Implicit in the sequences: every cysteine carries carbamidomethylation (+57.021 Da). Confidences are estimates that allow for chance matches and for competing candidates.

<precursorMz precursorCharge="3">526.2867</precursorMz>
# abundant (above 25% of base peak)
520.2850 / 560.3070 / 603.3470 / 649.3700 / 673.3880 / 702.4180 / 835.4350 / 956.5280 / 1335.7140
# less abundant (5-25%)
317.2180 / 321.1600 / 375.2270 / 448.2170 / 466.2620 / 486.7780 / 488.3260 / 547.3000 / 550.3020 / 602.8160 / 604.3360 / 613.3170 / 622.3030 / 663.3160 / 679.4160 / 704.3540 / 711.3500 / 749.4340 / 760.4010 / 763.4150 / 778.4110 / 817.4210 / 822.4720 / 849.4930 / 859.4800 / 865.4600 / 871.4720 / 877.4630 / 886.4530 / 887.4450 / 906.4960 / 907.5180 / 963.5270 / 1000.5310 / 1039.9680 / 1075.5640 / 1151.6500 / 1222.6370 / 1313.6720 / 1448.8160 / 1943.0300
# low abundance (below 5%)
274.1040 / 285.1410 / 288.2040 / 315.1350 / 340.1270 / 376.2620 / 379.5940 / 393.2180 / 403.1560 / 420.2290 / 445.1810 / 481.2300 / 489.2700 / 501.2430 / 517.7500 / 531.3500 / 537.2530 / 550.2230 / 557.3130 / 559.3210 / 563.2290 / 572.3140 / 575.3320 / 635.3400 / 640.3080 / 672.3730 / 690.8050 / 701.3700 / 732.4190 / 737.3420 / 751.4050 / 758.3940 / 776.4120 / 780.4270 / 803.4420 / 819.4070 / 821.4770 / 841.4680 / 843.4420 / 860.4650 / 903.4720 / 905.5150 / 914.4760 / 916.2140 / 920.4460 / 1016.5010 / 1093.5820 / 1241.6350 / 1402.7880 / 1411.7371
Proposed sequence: QLLEHPWIAGDAVK
Conf.: 0.99
Modifications: none; Monoisotopic mass: 1575.8409 Da; Mass error: -1.7 ppm; Intensity explained: 34%; Bond coverage: 10 of 13; Neutral mass: 1575.838 Da
Fragment annotation:
ion	m/z
y3+	317.2180
b4-H2O+	466.2620
y5+	489.2700
p-H2O+++	520.2850
y10++	547.3000
y6+	560.3070
y11-H2O++	602.8160
b11-NH3++	622.3030
y7+	673.3880
b6-NH3+	701.3700
y8-H2O+	841.4680
y8+	859.4800
b7-H2O+	886.4530
b7-NH3+	887.4450
y9+	956.5280
b8-NH3+	1000.5310
y10-H2O+	1075.5640
y10+	1093.5820
y11+	1222.6370
b12-H2O+	1313.6720
y12+	1335.7140
y13+	1448.8160
Likely co-fragmented peptide: SGGFVDLTVR (2+, m/z 525.78): y4+ 488.3260, y5+ 603.3470, y6+ 702.4180, y7+ 849.4930, y9+ 963.5270

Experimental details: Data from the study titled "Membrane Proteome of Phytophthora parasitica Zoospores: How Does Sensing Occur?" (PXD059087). Source organism: Phytophthora nicotianae. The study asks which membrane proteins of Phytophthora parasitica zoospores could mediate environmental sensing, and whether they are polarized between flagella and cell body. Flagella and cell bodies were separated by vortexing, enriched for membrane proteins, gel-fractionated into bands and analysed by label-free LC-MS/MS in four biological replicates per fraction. Sample conditions: material: zoospore flagella membrane fraction; time: zoospore stage; medium: V8 liquid medium, then 2% water agar for 7 days, zoospores released in water; extract: membrane-enriched (Mem-PER), SDS-PAGE gel band in-gel tryptic digest. Peptides were generated by digestion with trypsin. Data were collected on timsTOF Pro.